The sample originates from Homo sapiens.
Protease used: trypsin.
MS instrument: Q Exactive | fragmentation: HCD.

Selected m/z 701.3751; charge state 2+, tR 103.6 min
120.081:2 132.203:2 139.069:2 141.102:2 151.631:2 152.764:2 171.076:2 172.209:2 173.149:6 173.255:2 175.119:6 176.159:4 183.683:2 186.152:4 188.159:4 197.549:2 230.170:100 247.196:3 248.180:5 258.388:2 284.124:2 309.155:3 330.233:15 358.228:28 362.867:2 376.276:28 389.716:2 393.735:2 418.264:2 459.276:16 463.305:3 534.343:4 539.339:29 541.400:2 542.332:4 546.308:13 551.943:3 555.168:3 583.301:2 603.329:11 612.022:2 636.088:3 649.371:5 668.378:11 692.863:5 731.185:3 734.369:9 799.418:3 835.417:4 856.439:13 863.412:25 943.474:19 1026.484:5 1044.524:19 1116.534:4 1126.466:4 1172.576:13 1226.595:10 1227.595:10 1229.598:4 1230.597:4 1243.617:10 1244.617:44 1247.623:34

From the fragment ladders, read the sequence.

At charge 2+, a precursor m/z of 701.3751 gives a neutral mass of 1400.736 Da.

y series, read from the C-terminus, beginning at water plus a proton (19.018):
y1 376.276: +357.258 = K(+229.16)
y2 539.339: +163.063 = Y
y3 668.378: +129.039 = E
y4 799.418: +131.040 = M
y5 856.439: +57.021 = G
y6 943.474: +87.035 = S
y7 1044.524: +101.050 = T
Taking the last y ion from MH+ leaves 357.22 = Q with the terminal +229.16

Starting from a proton (1.007), the b series reads from the N-terminus:
b1 358.228: +357.221 = Q with the terminal +229.16
b2 459.276: +101.048 = T
b3 546.308: +87.032 = S
b4 603.329: +57.021 = G
b5 734.369: +131.040 = M
b6 863.412: +129.043 = E
Gap from the last b ion to MH+ - H2O: 520.32 = tentatively K(+229.16) + Y, order unknown

It matches (tmt)-QTSGMEYK(tmt), which is 1400.738 Da by calculation.

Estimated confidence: 99%
Peak assignments: [(376.276, "y1"), (539.339, "y2"), (668.378, "y3"), (799.418, "y4"), (856.439, "y5"), (943.474, "y6"), (1044.524, "y7"), (358.228, "b1"), (459.276, "b2"), (546.308, "b3"), (603.329, "b4"), (734.369, "b5"), (863.412, "b6"), (330.233, "a1"), (835.417, "a6"), (692.863, "parent-NH3^2"), (230.170, "whole tag")]